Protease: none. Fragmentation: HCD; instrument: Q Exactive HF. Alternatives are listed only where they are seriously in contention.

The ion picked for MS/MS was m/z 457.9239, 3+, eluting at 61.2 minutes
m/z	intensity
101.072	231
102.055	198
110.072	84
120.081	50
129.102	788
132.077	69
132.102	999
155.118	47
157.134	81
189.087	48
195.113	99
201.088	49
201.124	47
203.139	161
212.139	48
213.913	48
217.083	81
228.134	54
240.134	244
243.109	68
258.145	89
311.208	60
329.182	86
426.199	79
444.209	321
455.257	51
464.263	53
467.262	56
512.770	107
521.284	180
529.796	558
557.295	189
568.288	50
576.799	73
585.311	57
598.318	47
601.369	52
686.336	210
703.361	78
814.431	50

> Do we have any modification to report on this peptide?
None.

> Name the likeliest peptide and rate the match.
1. KEADIEKLNQAL: 99%

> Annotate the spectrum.
101.07 immonium Q; 102.06 immonium E; 132.10 y(1); 201.09 int(EA); 203.14 y(2); 228.13 int(LN); 240.13 b(2)-H2O; 243.11 int(NQ); 258.15 b(2); 329.18 b(3); 426.20 b(4)-H2O; 444.21 b(4); 455.26 b(8)-H2O++; 464.26 b(8)++; 512.77 b(9)-NH3++; 521.28 b(9)++; 557.30 b(5); 576.80 b(10)-NH3++; 585.31 b(10)++; 686.34 b(6); 814.43 b(7)